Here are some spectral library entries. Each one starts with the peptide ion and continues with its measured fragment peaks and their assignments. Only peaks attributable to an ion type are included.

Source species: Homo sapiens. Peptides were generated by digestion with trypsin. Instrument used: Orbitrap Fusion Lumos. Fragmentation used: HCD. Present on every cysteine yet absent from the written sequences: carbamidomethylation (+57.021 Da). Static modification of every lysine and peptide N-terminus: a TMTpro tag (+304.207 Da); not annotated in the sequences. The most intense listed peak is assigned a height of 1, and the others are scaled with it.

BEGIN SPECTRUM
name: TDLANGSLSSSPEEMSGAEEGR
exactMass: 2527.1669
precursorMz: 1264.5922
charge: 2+
M/Z	relative abundance	Ion
175.119	0.10	y1
232.140	0.32	y2
305.214	0.13	whole tag
361.182	0.25	y3
406.261	0.28	b1
490.225	0.10	y4
521.289	1.00	b2
606.378	0.11	a3
618.283	0.15	y6
634.373	0.40	b3
677.415	0.09	a4
705.314	0.20	y7
705.410	0.47	b4
819.452	0.36	b5
836.355	0.28	y8
876.474	0.14	b6
935.511	0.09	a7
945.494	0.09	b7-H2O
963.505	0.26	b7
965.397	0.23	y9
1048.591	0.07	a8
1058.578	0.06	b8-H2O
1076.588	0.19	b8
1163.621	0.14	b9
1191.492	0.48	y11
1192.494	0.50	y11 M+1
1232.643	0.09	b10-H2O
1250.652	0.09	b10
1251.655	0.11	b10 M+1
1256.085	0.56	prec-NH3^2
1278.522	0.27	y12
1319.674	0.13	b11-H2O
1337.684	0.20	b11
1365.554	0.19	y13
1366.558	0.22	y13 M+1
1452.587	0.31	y14
1453.591	0.38	y14 M+1
1565.672	0.11	y15
1566.674	0.20	y15 M+1
1652.699	0.10	y16
1653.706	0.17	y16 M+1
1709.721	0.18	y17
1823.769	0.10	y18
1894.804	0.12	y19
1895.805	0.26	y19 M+1
END SPECTRUM
Chance of being right: 99%